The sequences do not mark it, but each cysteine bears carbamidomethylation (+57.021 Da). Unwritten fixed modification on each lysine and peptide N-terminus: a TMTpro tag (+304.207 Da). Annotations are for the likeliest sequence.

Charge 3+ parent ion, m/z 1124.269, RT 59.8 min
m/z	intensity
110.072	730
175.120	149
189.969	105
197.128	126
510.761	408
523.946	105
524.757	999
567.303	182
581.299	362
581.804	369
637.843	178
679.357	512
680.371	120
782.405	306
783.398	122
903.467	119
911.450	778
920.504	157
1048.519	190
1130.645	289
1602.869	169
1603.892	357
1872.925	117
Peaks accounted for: 175.120 = y1, 920.504 = y7, 1130.645 = y9, 1602.869 = y13, 782.405 = b4, 911.450 = b5, 524.757 = b6²⁺, 581.299 = b7²⁺, 637.843 = b8²⁺, 679.357 = b9-H2O²⁺, 197.128 = VP internal, 110.072 = H immonium, 581.804 = b7²⁺ iso1
Match: YAQDEHLITFFVPVFEPLPPQYFIR (prob. 0.90)
Modified residues: only the fixed ones
Formula: C159[13C]7H237N33[15N]2O40
Calculated monoisotopic mass: 3369.7763 Da
Bond coverage: 9 of 24
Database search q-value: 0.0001
Source protein: U5 small nuclear ribonucleoprotein 200 kDa helicase (Snrnp200, Q6P4T2)
Order taken from the database: Y1-D4, T9-V12, P13-E16, P17-L18, P19-I24

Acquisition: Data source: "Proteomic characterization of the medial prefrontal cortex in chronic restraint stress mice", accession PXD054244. The sample was sourced from Mus musculus. The sample: material: medial prefrontal cortex. Proteolytic enzyme: trypsin. Source instrument: Orbitrap Fusion Lumos.